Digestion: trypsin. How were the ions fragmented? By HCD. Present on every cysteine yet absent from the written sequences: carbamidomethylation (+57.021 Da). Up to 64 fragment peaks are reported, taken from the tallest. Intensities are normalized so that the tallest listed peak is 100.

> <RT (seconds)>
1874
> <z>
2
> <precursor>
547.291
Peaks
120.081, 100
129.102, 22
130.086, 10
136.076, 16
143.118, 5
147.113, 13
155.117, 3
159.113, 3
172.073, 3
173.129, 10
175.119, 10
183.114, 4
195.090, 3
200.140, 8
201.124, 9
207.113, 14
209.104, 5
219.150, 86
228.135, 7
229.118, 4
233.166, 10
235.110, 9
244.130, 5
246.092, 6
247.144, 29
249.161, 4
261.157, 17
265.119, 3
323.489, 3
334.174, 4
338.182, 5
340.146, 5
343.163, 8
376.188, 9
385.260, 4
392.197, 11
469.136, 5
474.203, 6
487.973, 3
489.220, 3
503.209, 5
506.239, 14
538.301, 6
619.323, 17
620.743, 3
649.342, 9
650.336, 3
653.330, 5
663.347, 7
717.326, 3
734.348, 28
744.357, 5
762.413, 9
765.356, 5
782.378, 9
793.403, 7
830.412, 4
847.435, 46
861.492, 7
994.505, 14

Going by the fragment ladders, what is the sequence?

With m/z 547.291 and charge 2+, the precursor has a neutral mass of 1092.567 Da.

Reading from the C-terminal end, the y series starts at water plus a proton (19.018):
y1 147.113: +128.095 = K
y2 261.157: +114.044 = N
y3 392.197: +131.040 = M
y4 506.239: +114.042 = N
y5 619.323: +113.084 = L/I
y6 734.348: +115.025 = D
y7 847.435: +113.087 = L/I
y8 994.505: +147.070 = F
Step from the last y ion to MH+: 99.07 = V

The spectrum matches VFLDINMNK, whose calculated mass is 1092.564 Da. Caveat: nothing in these steps tells L from I.

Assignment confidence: high
Identified fragments:
mz,ion
120.081,immonium F
129.102,y_1-H2O
130.086,y_1-NH3
147.113,y_1
200.140,internal-IN-CO
201.124,internal-LD-CO
219.150,a_2
228.135,internal-IN
229.118,internal-LD
244.130,y_2-NH3
246.092,internal-NM
247.144,b_2
261.157,y_2
343.163,internal-DIN
376.188,internal-FLD
392.197,y_3
474.203,internal-DINM
506.239,y_4
619.323,y_5
717.326,y_6-NH3
734.348,y_6
830.412,y_7-NH3
847.435,y_7
994.505,y_8
Probable co-eluting peptide: AHMYIAGIEDSLYR (3+, m/z 546.94): y_1 175.119, b_2 209.104, y_2 338.182, b_3 340.146, b_4 503.209, y_4 538.301, y_5 653.330